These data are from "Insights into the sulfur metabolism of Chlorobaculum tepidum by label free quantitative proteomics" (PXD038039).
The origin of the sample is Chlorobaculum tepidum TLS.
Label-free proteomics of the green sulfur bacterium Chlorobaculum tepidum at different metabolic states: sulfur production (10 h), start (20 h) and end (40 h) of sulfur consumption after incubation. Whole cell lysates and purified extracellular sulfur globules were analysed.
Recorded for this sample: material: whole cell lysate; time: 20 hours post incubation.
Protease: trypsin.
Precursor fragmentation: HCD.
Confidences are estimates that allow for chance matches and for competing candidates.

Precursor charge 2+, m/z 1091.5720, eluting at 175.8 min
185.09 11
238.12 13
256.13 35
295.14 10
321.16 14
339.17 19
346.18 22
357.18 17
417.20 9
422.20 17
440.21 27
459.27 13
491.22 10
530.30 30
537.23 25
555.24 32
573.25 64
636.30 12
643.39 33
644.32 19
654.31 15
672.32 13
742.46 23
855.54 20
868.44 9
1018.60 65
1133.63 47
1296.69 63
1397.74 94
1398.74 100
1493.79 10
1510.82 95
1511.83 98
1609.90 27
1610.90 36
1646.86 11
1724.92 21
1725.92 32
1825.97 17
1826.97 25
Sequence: PGTTTDVLTYDYLVIALGNR, confident
Modifications: none; Theoretical neutral mass: 2181.1317 Da; Explained intensity: 91%; Bonds covered: 15 of 19; Taxon: Chlorobaculum tepidum
Marked peaks: y_12 iso1 at 1398.74, y_13 iso1 at 1511.83, y_13 at 1510.82, y_12 at 1397.74, y_9 at 1018.60, b_6 at 573.25, y_11 at 1296.69, y_10 at 1133.63, y_14 iso1 at 1610.90, b_3 at 256.13, y_6 at 643.39, y_15 iso1 at 1725.92, b_6-H2O at 555.24, y_5 at 530.30, b_5-H2O at 440.21, y_14 at 1609.90, y_16 iso1 at 1826.97, y_7 at 742.46, y_3 at 346.18, y_15 at 1724.92, y_8 at 855.54, b_4-H2O at 339.17, a_7 at 644.32, b_4 at 357.18, y_16 at 1825.97, b_7-H2O at 654.31, b_7 at 672.32, y_4 at 459.27, b_3-H2O at 238.12, y_13-NH3 at 1493.79, b_9-H2O at 868.44, int TTDV at 417.20